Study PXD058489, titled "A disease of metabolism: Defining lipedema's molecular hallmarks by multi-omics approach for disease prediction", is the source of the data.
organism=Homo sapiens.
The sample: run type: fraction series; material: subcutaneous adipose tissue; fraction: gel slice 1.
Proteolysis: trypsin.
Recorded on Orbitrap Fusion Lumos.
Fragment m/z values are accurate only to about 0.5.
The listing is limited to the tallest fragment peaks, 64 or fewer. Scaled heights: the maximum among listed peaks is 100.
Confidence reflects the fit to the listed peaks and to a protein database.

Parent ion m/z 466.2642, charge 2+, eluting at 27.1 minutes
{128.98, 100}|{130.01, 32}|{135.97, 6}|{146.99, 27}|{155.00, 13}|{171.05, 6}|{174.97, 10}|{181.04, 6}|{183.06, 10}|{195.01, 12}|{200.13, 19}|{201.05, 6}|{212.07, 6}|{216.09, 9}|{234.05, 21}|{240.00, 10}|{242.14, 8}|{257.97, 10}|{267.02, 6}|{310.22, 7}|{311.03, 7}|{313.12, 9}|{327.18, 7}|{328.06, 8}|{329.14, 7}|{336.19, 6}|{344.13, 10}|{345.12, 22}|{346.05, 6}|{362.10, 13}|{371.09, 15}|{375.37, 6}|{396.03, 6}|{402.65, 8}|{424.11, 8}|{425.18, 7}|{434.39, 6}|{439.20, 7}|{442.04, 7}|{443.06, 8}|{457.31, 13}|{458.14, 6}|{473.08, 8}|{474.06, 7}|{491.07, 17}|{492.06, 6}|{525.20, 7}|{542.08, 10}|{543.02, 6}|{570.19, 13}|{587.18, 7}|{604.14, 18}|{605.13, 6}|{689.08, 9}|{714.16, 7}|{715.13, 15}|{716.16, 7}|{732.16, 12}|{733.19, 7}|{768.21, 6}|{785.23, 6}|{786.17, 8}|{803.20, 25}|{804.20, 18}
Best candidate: KAQLEQSK (prob. 99%)
Modifications: none | Theoretical neutral mass: 930.5134 Da | Precursor mass error: +0.4 ppm | Matched intensity: 54% | Bond coverage: 7 of 7 | Source protein: Spectrin beta chain, erythrocytic (SPTB, P11277) | Location: 630-637 | Observed mass: 930.514 Da | Order taken from the database: none
Peak assignments: 128.98 = y(1)-H2O | 146.99 = y(1) | 803.20 = y(7) | 345.12 = y(3)-NH3 | 234.05 = y(2) | 200.13 = b(2) | 604.14 = y(5) | 491.07 = y(4) | 362.10 = y(3) | 570.19 = b(5) | 457.31 = precursor-H2O^2 | 732.16 = y(6) | 344.13 = y(3)-H2O | 183.06 = b(2)-NH3 | 216.09 = y(2)-H2O | 473.08 = y(4)-H2O | 328.06 = b(3) | 424.11 = b(4)-NH3 | 311.03 = b(3)-NH3 | 587.18 = y(5)-NH3 | 733.19 = y(6) M+1 | 714.16 = y(6)-H2O | 492.06 = y(4) M+1 | 768.21 = b(7)-NH3 | 605.13 = y(5) M+1